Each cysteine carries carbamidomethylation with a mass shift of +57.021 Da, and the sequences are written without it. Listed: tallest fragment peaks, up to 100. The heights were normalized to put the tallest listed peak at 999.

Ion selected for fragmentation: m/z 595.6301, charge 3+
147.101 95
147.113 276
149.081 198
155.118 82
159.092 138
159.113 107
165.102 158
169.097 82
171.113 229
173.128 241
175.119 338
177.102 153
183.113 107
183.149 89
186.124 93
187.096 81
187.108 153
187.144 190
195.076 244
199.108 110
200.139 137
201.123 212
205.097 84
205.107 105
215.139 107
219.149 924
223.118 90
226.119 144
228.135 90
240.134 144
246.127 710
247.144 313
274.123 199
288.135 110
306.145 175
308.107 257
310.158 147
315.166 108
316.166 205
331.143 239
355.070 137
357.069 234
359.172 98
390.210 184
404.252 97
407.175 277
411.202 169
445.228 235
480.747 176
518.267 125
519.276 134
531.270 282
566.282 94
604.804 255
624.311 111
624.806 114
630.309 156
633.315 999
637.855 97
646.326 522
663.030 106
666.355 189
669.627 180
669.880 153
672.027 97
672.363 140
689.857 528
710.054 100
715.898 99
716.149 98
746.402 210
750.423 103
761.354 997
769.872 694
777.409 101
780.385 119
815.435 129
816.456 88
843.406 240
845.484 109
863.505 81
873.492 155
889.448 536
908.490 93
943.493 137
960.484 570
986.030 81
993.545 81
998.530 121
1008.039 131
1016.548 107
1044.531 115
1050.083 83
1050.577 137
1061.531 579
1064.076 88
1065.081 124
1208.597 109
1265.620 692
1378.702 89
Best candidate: VFCIGFTAKDQQSQR (secure, 99%)
Mods: only the fixed ones
Bonds covered: 13 of 14
Protein's organism: Drosophila melanogaster
Neutral mass: 1783.868 Da
Order not fixed by the main ion series: S13-Q14
Fragment annotation: 175.119 y(1) | 390.210 y(3) | 518.267 y(4) | 646.326 y(5) | 761.354 y(6) | 889.448 y(7) | 445.228 y(7)^2 | 960.484 y(8) | 480.747 y(8)^2 | 1061.531 y(9) | 531.270 y(9)^2 | 1208.597 y(10) | 604.804 y(10)^2 | 1265.620 y(11) | 633.315 y(11)^2 | 1378.702 y(12) | 689.857 y(12)^2 | 769.872 y(13)^2 | 843.406 y(14)^2 | 247.144 b(2) | 407.175 b(3) | 187.096 y(3)-NH3^2 | 624.311 y(11)-H2O^2 | 624.806 y(11)-NH3^2 | 219.149 a(2) | 171.113 internal IG | 177.102 internal GF-CO | 200.139 internal AK | 205.097 internal GF | 246.127 internal CI-CO | 274.123 internal CI | 288.135 internal GFT-H2O | 306.145 internal GFT | 308.107 internal FC | 315.166 internal AKD | 331.143 internal CIG

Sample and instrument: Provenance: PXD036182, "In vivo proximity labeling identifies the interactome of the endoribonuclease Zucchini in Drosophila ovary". Derived from Drosophila melanogaster. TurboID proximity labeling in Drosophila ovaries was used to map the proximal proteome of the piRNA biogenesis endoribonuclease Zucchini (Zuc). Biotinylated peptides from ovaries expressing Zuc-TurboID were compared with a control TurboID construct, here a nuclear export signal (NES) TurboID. Recorded for this sample: material: ovary; genotype: transgenic Zucchini-TurboID; treatment: bait: Zucchini-TurboID; extract: streptavidin-enriched biotinylated peptides. Digestion protease: trypsin. Fragmentation by HCD; spectra measured on Orbitrap Eclipse.